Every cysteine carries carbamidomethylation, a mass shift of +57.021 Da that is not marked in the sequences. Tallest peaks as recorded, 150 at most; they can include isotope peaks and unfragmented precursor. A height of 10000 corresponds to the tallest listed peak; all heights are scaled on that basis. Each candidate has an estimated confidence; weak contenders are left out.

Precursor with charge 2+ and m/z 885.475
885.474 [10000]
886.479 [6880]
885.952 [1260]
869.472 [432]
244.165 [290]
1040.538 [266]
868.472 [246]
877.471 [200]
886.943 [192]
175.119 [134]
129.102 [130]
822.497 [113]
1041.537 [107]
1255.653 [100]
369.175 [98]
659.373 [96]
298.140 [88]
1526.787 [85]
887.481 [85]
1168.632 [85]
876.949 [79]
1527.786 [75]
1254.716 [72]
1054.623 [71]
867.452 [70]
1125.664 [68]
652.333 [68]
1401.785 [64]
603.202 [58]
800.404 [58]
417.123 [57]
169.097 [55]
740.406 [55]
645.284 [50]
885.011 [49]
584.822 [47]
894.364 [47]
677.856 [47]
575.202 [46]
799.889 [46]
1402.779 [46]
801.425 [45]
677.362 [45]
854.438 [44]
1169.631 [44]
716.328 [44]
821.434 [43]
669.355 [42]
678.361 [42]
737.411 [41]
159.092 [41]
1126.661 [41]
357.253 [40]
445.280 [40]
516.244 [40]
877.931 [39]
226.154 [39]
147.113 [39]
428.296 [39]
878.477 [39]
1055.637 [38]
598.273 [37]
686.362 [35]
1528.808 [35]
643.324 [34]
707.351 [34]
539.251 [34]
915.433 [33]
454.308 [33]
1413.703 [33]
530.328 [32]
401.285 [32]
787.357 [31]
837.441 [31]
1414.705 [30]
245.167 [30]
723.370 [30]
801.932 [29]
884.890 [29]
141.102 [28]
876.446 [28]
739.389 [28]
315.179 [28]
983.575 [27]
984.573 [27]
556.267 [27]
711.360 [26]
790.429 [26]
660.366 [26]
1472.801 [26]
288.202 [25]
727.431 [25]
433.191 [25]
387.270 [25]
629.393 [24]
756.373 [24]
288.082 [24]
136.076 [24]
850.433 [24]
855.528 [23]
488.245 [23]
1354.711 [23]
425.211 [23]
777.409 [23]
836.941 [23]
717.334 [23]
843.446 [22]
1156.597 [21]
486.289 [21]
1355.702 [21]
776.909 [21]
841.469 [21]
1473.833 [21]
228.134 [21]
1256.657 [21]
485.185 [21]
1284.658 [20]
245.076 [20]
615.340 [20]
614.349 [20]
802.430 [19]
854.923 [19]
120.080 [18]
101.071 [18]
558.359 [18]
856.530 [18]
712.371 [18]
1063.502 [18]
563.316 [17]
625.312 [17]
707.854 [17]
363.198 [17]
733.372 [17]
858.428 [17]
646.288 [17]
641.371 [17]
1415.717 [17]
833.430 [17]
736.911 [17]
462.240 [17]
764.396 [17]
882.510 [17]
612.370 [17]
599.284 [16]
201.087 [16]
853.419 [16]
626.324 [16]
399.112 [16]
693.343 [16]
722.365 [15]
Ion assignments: 885.474 -> parent++ | 244.165 -> y2 | 129.102 -> y1-H2O | 369.175 -> b4 | 298.140 -> b3 | 1526.787 -> b14 | 876.949 -> parent-NH3++ | 1527.786 -> b14 13C | 1254.716 -> y11 | 1054.623 -> y9 | 1125.664 -> y10 | 1401.785 -> y12 | 169.097 -> b2 | 645.284 -> b6 | 1402.779 -> y12 13C | 801.425 -> y14++ | 716.328 -> b7 | 1126.661 -> y10 13C | 357.253 -> y3 | 516.244 -> b5 | 226.154 -> y2-H2O | 147.113 -> y1 | 707.351 -> b13++ | 915.433 -> b9 | 1413.703 -> b13 | 787.357 -> b8 | 837.441 -> y15++ 13C | 1414.705 -> b13 13C | 245.167 -> y2 13C | 801.932 -> y14++ 13C | 141.102 -> a2 | 983.575 -> y8 | 984.573 -> y8 13C | 1472.801 -> y13 | 727.431 -> y6 | 855.528 -> y7 | 836.941 -> y15++ | 717.334 -> b7 13C | 1156.597 -> b11 | 486.289 -> y4 | 1256.657 -> a12 | 1284.658 -> b12 | 614.349 -> y5 | 802.430 -> y14++ 13C2 | 120.080 -> imm F | 101.071 -> imm Q | 856.530 -> y7 13C | 707.854 -> b13++ 13C | 646.288 -> b6 13C | 1415.717 -> b13 13C2 | 736.911 -> y13++
Call: PAEAFEAAQKLQELPK
Posterior probability: 0.99
Modifications: none
Chemical formula: C80H128N20O25
Theoretical neutral mass: 1768.9359 Da
Explained intensity: 49%
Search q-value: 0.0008
Measured neutral mass: 1768.935 Da
Termini: one end was not made by the enzyme
Order taken from the database: none

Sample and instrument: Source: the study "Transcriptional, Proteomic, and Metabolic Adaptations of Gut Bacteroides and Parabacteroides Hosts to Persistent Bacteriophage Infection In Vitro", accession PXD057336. The peptides result from digestion with trypsin. MS instrument: Orbitrap Exploris 480 | fragmentation: HCD.